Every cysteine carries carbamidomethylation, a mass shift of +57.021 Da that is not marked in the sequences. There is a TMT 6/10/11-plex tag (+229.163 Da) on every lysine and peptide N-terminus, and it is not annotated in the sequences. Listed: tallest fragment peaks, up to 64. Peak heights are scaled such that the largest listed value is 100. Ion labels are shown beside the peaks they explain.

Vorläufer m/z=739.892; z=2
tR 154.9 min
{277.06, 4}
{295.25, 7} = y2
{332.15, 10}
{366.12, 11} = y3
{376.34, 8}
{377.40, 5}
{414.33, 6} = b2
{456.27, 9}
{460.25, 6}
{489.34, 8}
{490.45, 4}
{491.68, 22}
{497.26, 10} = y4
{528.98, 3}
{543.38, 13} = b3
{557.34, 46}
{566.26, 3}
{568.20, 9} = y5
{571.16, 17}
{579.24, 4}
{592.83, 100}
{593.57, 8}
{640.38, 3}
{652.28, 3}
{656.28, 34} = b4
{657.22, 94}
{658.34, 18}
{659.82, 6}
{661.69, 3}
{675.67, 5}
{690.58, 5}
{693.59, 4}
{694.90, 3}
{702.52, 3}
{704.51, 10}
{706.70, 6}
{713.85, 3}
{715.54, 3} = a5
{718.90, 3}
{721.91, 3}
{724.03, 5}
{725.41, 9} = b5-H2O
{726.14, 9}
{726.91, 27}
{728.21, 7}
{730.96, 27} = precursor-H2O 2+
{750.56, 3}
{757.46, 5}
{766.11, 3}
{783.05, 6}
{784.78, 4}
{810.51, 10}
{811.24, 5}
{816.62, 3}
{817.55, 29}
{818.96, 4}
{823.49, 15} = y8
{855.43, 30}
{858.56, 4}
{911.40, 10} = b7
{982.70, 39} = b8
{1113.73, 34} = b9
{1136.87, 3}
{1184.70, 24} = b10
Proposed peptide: LAEISPAAMAEF
Assignment confidence: 99%
Intensity explained: 30%
Backbone bonds with an ion: 7 of 11
From protein: Acetyl-CoA synthetase (PAPYR_1269, A0ABQ8UX06)

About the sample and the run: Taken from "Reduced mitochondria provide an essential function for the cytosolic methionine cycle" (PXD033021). Organism(s): Paratrimastix pyriformis. Experimental condition: material: cells; tmt channels: differential centrifugation subcellular fractions (LOPIT). The sample was digested using trypsin. The measurements used Orbitrap Fusion as the mass spectrometer and CID for fragmentation. Low-resolution MS/MS; allow 0.5 m/z on fragment masses.